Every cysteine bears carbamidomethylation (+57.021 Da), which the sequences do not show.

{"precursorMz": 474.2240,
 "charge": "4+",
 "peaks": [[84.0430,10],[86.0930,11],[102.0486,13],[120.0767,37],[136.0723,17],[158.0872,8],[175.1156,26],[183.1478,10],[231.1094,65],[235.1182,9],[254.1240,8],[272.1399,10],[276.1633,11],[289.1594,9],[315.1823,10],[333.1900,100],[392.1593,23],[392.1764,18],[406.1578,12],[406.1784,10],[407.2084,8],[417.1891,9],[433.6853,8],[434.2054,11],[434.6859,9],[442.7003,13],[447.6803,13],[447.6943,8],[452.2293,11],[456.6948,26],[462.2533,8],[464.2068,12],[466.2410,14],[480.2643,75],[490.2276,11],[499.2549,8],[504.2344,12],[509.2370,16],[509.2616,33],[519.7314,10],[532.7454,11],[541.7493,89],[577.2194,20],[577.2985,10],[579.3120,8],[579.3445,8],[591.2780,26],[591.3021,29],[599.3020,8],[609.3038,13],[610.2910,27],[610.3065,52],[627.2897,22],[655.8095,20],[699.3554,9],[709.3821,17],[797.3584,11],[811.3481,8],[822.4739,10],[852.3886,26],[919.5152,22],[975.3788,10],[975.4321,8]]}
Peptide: KYDGYTSCPLVTGYNR
Chance of being right: 90%
Other possibilities: none found
Modifications: only the fixed ones | Calculated mass: 1892.8727 Da | Intensity explained: 17% | Bond coverage: 8 of 15 | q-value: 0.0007 | From protein: Sulfide:quinone oxidoreductase, mitochondrial (SQOR, Q9Y6N5) | Residues: 372-387 | Protein's organism: Homo sapiens | Precursor neutral mass: 1892.867 Da | Order not shown by the fragments: K1-G4, T6-C8, P9-V11
Peak labels: L/I immonium (86.0930), Y immonium (136.0723), y(1) (175.1156), y(2)-17 (272.1399), y(2) (289.1594), y(3) (452.2293), b(4) (464.2068), y(4) (509.2370), y(5) (610.2910), b(5) (627.2897), b(7)-18 (797.3584), y(8) (919.5152), b(8) (975.3788)

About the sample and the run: Species sampled: Homo sapiens. The peptides result from digestion with trypsin. The instrument in this experiment was TripleTOF 5600.